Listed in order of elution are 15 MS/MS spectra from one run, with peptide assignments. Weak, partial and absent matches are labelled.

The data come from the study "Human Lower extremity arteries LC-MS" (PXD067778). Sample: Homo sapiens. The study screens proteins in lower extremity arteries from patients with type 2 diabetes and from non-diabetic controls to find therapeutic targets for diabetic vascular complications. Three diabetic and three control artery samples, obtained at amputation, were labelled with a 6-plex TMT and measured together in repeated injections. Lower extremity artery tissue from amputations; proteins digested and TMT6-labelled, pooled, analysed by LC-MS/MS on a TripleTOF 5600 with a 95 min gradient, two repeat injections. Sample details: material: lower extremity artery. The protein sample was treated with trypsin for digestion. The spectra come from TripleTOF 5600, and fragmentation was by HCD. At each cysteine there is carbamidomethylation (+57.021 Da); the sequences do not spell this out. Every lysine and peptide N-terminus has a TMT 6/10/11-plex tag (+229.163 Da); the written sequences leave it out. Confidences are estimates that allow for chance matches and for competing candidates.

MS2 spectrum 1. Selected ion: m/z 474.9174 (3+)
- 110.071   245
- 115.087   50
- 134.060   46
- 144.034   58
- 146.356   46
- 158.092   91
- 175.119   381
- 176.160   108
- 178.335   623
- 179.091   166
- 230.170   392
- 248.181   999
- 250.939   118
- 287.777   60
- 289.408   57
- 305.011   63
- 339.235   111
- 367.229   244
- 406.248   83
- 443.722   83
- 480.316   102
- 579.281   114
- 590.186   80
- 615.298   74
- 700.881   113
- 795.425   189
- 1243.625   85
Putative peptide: none found
Measured neutral mass: 1421.730 Da

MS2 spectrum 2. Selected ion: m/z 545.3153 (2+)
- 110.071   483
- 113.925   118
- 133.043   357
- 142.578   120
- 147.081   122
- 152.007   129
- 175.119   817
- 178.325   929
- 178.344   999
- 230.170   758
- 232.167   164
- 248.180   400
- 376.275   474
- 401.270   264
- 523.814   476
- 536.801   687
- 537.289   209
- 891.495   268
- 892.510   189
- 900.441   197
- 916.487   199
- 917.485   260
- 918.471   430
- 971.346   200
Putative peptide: no reliable match
Measured neutral mass: 1088.616 Da

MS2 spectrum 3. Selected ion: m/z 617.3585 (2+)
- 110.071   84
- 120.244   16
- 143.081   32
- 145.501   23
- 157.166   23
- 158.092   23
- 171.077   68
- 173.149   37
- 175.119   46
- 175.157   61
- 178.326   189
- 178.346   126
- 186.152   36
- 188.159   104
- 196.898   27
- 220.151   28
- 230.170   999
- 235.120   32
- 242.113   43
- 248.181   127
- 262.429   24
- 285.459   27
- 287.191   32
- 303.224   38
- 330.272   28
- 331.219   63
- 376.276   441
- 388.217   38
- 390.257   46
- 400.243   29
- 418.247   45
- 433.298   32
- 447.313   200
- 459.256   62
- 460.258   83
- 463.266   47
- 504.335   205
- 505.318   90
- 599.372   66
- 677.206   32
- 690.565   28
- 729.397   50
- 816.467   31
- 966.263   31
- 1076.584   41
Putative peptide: TSPVDEK
Certainty: unlikely, 35%
Runners-up: something unlisted (likely, 65%)
Measured neutral mass: 1232.702 Da
Matched peaks:
| m/z | ion |
|---|---|
| 230.170 | cleaved tag |
| 303.224 | a1 |
| 331.219 | b1 |
| 376.276 | y1 |
| 390.257 | a2 |
| 400.243 | b2-H2O |
| 418.247 | b2 |
| 505.318 | y2 |
| 729.397 | b5 |
| 816.467 | y5 |

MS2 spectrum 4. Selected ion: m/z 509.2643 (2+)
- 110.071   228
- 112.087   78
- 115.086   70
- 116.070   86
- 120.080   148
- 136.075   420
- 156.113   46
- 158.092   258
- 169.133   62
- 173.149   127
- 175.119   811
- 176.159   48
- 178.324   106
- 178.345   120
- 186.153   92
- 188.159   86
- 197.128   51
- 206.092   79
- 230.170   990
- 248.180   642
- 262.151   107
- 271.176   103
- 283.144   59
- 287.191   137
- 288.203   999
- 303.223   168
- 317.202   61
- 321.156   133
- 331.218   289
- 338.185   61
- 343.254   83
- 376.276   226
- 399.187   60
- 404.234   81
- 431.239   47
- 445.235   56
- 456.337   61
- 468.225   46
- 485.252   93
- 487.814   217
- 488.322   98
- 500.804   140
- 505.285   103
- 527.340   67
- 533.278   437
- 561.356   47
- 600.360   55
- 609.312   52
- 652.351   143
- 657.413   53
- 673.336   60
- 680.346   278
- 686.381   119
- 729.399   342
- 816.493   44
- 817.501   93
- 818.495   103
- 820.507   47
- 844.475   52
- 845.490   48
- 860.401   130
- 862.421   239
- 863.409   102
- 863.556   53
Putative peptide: no peptide assigned
Measured neutral mass: 1016.514 Da

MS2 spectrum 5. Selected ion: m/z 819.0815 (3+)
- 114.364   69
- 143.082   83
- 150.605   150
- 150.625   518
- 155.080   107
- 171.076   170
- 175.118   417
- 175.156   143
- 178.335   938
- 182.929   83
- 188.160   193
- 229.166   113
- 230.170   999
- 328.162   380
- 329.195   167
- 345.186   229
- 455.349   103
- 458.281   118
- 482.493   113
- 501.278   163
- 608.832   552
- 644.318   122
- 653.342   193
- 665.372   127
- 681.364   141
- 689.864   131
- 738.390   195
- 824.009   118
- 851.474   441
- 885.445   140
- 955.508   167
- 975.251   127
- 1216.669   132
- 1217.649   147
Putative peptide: no reliable match
Measured neutral mass: 2454.223 Da

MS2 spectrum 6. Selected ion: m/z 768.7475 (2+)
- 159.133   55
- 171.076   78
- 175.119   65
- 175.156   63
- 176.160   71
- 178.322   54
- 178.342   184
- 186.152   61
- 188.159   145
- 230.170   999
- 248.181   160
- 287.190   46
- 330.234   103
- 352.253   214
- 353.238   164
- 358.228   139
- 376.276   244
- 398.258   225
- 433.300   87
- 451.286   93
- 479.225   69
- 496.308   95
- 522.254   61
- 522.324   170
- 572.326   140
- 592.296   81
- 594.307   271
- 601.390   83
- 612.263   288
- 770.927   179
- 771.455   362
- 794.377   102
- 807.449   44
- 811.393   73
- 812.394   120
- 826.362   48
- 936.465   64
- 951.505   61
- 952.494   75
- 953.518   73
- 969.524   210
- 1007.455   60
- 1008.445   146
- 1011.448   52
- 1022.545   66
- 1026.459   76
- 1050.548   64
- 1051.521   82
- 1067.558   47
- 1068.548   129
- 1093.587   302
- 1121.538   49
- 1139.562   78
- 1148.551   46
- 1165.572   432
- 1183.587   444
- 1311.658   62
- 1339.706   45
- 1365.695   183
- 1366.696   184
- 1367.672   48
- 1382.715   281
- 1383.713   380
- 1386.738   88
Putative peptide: no reliable match
Measured neutral mass: 1535.480 Da

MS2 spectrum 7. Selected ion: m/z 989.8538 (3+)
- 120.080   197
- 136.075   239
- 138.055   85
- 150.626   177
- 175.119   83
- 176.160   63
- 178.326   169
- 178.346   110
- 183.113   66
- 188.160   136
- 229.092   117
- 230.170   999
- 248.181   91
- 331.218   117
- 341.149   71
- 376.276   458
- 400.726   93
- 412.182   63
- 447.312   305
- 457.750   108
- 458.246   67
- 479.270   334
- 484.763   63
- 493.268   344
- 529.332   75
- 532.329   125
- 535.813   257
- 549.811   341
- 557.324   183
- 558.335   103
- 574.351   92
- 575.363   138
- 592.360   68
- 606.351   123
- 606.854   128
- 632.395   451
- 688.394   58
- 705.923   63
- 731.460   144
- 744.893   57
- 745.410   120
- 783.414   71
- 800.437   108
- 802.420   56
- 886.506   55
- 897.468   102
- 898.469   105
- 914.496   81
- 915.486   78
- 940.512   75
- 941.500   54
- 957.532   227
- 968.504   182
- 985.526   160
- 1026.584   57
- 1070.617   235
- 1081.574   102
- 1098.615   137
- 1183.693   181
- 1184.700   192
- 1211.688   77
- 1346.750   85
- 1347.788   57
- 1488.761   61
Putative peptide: none found
Measured neutral mass: 2966.540 Da

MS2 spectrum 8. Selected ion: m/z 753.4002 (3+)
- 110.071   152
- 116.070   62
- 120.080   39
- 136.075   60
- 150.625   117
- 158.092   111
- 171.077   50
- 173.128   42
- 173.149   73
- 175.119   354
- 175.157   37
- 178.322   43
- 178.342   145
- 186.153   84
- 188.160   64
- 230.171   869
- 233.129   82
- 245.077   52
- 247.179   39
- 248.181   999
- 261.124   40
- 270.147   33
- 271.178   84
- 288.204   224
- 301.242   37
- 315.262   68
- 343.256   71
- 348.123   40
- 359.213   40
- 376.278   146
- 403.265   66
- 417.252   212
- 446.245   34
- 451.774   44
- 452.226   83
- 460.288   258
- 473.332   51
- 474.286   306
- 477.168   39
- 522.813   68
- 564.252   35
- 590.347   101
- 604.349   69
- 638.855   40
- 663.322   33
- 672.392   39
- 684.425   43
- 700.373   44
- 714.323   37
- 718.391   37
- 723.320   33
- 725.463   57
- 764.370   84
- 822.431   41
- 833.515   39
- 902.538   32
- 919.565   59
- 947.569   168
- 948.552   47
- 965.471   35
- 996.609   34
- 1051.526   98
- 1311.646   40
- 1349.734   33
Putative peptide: none found
Measured neutral mass: 2257.179 Da

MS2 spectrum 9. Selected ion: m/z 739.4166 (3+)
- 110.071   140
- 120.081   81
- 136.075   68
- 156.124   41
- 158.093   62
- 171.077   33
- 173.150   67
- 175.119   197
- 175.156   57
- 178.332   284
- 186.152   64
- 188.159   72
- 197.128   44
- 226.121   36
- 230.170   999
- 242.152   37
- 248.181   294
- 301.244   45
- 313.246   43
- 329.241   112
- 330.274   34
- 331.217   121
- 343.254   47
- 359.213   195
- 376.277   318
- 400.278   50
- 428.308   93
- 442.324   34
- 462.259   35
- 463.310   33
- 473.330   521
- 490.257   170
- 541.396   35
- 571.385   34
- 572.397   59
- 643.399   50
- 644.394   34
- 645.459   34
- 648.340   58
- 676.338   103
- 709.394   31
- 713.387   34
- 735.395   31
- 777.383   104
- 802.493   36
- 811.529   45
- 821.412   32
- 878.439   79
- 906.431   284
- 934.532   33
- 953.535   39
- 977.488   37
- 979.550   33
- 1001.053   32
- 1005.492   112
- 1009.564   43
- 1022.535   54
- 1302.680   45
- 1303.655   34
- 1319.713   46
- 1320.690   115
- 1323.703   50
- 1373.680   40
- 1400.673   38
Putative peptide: unassigned
Measured neutral mass: 2215.228 Da

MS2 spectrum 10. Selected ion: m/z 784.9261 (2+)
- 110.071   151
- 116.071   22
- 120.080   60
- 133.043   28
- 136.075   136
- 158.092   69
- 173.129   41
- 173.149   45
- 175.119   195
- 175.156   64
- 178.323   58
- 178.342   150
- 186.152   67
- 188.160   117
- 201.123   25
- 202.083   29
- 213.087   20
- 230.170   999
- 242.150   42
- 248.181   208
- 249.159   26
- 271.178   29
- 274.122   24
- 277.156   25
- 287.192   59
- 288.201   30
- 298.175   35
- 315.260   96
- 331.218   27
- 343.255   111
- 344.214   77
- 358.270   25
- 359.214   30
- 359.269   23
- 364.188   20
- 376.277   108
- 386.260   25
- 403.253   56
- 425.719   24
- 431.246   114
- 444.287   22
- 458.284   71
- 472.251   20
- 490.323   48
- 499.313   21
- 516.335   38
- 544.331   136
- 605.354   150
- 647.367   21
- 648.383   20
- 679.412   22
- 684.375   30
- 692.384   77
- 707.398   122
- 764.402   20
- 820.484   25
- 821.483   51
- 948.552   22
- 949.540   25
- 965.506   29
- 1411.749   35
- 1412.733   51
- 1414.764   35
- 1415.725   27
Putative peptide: NSLYLQMNSLR with an M+1 precursor
Certainty: likely, 80%
Runners-up: something unlisted (unlikely, 20%)
Measured neutral mass: 1567.838 Da (M+1 peak)
Matched peaks:
| m/z | ion |
|---|---|
| 136.075 | Imm-Y |
| 158.092 | y1-NH3 |
| 175.119 | y1 |
| 230.170 | cleaved tag |
| 271.178 | y2-NH3 |
| 288.201 | y2 |
| 344.214 | b1 |
| 364.188 | internal-SLY |
| 403.253 | a2 |
| 431.246 | b2 |
| 472.251 | y4-NH3 |
| 516.335 | a3 |
| 544.331 | b3 |
| 707.398 | b4 |
| 820.484 | b5 |
| 821.483 | b5 13C |
| 948.552 | b6 |

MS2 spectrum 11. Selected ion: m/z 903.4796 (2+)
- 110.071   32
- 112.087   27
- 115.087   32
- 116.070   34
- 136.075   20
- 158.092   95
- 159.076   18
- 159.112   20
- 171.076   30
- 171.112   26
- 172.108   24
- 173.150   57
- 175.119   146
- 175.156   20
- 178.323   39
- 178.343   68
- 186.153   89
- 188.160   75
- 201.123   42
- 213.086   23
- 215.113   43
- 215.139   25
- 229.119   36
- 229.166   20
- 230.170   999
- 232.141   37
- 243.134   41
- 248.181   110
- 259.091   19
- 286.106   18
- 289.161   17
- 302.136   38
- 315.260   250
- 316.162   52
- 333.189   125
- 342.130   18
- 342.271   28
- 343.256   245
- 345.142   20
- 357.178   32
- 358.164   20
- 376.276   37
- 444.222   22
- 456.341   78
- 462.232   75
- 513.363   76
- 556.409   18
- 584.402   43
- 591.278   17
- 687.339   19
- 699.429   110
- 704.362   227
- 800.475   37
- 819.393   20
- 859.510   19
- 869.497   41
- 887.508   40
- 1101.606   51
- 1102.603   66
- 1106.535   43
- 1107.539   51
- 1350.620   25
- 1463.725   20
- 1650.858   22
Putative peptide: none found
Measured neutral mass: 1804.945 Da
Part of the spectrum fits: ILGADTSVDLEETGR/2 at m/z 902.98, with y1 175.119, y2 232.141, y3 333.189, b2 456.341, y4 462.232, b3 513.363, b5 699.429, y6 704.362, b6 800.475, b7 887.508, b9 1101.606, y10 1106.535

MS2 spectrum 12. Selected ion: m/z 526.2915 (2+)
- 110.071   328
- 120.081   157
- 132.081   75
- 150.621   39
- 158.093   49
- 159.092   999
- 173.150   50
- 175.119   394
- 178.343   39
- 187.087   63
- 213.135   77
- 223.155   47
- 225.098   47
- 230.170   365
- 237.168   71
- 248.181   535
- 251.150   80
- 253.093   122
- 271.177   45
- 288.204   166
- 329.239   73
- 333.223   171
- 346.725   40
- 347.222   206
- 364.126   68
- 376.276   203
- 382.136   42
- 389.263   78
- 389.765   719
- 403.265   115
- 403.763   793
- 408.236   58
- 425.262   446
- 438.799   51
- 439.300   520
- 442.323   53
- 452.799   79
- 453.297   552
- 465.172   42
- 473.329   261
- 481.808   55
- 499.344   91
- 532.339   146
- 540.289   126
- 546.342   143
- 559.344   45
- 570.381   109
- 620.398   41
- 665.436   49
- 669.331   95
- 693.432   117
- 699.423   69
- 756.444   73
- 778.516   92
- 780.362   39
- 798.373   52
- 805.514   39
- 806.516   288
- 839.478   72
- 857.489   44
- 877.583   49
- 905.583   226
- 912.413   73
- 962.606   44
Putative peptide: no reliable match
Measured neutral mass: 1050.568 Da

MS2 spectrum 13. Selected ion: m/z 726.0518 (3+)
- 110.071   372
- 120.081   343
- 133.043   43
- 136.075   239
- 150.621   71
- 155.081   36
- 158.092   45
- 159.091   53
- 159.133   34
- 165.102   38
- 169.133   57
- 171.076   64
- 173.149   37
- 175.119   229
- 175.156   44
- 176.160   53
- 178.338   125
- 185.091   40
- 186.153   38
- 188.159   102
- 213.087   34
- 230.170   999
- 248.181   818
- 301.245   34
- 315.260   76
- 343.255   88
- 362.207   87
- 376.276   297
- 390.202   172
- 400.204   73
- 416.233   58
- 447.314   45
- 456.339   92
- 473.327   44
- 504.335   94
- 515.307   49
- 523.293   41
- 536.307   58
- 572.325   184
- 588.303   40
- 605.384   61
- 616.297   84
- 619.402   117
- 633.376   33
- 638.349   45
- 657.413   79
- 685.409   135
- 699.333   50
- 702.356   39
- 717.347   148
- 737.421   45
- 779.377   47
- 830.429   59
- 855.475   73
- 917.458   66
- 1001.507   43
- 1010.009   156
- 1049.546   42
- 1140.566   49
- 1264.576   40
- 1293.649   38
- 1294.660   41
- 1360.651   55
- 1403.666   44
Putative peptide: no reliable match
Measured neutral mass: 2175.134 Da

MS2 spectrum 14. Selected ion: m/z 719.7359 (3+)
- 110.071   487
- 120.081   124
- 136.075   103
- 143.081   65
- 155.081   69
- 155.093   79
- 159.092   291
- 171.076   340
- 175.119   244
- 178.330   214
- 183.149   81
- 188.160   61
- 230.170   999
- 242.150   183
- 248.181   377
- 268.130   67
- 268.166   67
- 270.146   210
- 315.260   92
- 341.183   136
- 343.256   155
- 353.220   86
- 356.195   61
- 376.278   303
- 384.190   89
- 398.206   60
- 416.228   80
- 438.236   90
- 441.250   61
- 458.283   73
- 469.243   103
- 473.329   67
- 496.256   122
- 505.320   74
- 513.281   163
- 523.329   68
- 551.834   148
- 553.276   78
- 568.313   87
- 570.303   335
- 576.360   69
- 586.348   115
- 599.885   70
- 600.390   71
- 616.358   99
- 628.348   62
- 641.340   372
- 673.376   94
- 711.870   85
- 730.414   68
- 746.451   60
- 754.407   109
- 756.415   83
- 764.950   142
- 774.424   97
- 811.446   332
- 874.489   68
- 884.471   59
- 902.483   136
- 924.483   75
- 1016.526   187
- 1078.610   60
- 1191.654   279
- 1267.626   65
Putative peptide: no peptide assigned
Measured neutral mass: 2156.186 Da

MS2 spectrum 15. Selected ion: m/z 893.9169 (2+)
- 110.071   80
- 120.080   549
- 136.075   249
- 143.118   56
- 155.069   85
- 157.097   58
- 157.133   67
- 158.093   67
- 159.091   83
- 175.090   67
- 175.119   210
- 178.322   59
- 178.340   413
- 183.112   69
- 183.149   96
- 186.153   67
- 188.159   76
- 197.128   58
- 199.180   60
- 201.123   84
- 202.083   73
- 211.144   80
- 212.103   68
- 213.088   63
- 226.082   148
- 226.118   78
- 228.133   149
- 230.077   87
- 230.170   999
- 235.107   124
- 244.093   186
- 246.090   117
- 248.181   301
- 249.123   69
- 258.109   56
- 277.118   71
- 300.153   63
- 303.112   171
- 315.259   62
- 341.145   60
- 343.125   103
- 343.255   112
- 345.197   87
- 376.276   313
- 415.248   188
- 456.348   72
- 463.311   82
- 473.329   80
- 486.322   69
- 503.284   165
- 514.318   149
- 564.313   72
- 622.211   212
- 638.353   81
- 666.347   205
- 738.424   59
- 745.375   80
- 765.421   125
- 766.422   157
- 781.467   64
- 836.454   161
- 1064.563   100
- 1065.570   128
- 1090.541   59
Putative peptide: no reliable match
Measured neutral mass: 1785.819 Da